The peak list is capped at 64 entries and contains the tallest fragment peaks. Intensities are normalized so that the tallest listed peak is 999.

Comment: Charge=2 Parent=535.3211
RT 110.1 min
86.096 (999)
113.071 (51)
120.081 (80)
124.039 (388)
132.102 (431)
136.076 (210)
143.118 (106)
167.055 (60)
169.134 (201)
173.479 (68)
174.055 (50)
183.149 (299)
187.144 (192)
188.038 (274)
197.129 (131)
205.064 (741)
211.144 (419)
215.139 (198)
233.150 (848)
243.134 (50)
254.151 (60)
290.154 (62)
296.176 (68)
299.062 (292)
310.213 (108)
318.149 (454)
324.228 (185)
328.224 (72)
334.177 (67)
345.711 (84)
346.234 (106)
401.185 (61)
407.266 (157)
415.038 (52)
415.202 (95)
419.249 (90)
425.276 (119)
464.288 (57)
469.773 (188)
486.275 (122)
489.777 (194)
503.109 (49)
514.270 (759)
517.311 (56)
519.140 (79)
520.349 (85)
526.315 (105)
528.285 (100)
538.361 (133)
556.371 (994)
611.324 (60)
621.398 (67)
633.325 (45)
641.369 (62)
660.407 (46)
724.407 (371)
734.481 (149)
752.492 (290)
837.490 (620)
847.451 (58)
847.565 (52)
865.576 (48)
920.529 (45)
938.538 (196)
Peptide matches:
1) GM(ox)LPVPLLTI | 0.99
Mods: oxidation on M2
Chemical formula: C50H88N10O13S
Precursor mass error: +2.2 ppm
Intensity explained: 76%
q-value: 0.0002
Protein: Very-long-chain 3-oxoacyl-CoA reductase (HSD17B12, Q53GQ0)
Protein positions: 192-201
Organism: Homo sapiens
Residues whose order the peaks leave open: G1-M2
Peak labels:
86.096	imm L/I
132.102	y1
169.134	internal PV-CO
183.149	internal LP-CO
197.129	internal PV
205.064	b2
211.144	internal LP
215.139	y2-H2O
233.150	y2
254.151	b3-CH4SO
290.154	a3
310.213	internal LPV
318.149	b3
324.228	internal PLL
328.224	y3-H2O
346.234	y3
407.266	internal LPVP
415.202	b4
425.276	internal PLLT
486.275	a5
514.270	b5
520.349	internal PVPLL
526.315	p-H2O²⁺
538.361	y5-H2O
556.371	y5
611.324	b6
621.398	internal PVPLLT
660.407	b7-CH4SO
724.407	b7
734.481	y7-H2O
752.492	y7
837.490	b8
847.565	y8-H2O
865.576	y8
920.529	b9-H2O
938.538	b9

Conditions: The sample comes from Homo sapiens. Sample details: run type: fraction series; strain: SK-N-MC expressing HLA-A*02:01; material: cells; health: Ewing sarcoma; treatment: interferon gamma; dose: 100 IU/mL; time: 24 h; extract: HLA class I peptides (bb7.2 immunoprecipitation); fraction: 2. Prep note: protease digestion skipped. Peptides were fragmented with HCD and the spectra were recorded on Orbitrap Fusion.